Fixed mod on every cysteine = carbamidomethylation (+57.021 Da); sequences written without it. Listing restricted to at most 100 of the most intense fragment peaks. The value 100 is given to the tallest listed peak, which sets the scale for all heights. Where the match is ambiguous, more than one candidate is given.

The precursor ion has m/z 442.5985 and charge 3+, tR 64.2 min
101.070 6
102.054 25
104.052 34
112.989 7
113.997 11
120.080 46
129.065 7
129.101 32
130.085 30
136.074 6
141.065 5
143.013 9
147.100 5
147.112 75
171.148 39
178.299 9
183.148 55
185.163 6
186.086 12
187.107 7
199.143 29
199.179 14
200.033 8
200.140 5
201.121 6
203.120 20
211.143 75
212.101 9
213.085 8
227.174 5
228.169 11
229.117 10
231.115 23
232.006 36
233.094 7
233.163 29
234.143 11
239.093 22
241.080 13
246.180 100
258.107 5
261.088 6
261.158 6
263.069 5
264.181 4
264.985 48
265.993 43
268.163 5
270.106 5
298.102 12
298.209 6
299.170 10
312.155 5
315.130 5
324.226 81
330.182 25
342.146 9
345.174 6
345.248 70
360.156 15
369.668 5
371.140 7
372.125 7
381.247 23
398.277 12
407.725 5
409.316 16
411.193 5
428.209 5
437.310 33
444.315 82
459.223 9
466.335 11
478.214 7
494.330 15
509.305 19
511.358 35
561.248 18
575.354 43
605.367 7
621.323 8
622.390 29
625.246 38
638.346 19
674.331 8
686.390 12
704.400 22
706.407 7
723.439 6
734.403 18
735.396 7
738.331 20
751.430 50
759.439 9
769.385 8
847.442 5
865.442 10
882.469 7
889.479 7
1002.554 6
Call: IPLLGQEMVVVK
Estimated probability: 98%
Next best: -
Modifications: none; Error: -3.9 ppm; Explained intensity: 67%; Bond coverage: 10 of 11; Protein match: S-layer protein (slp, Q6M088); Organism: Methanococcus maripaludis; Order not shown by the fragments: I1-P2
Fragment annotation: 101.070 [Q immonium], 102.054 [E immonium], 104.052 [M immonium], 129.101 [y1-H2O], 130.085 [y1-NH3], 147.112 [y1], 171.148 [int. VV-CO], 183.148 [a2], 186.086 [int. GQ], 199.143 [int. VV], 199.179 [int. LL-CO], 203.120 [int. MV-CO], 211.143 [b2], 227.174 [int. LL], 228.169 [y2-H2O], 231.115 [int. MV], 233.094 [int. EM-CO], 246.180 [y2], 258.107 [int. QE], 261.088 [int. EM], 298.209 [int. VVV], 299.170 [int. LGQ], 315.130 [int. GQE], 324.226 [b3], 330.182 [int. MVV], 342.146 [int. EMV-H2O], 345.248 [y3], 360.156 [int. EMV], 381.247 [int. PLLG], 407.725 [y7-H2O(2+)], 409.316 [a4], 428.209 [int. LGQE], 437.310 [b4], 444.315 [y4], 459.223 [int. EMVV], 466.335 [a5], 494.330 [b5], 509.305 [int. PLLGQ], 575.354 [y5], 605.367 [b6-NH3], 622.390 [b6], 638.346 [int. PLLGQE], 686.390 [y6-H2O], 704.400 [y6], 723.439 [a7], 734.403 [b7-NH3], 751.430 [b7], 865.442 [b8-NH3], 882.469 [b8], 889.479 [y8], 1002.554 [y9]

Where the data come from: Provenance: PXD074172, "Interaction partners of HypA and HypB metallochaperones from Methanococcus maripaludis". Sample organism: Methanococcus maripaludis. The sample: material: Strep-Tactin affinity-purified protein complexes. Cleavage enzyme: trypsin. Note that the instrument was Orbitrap Fusion Lumos.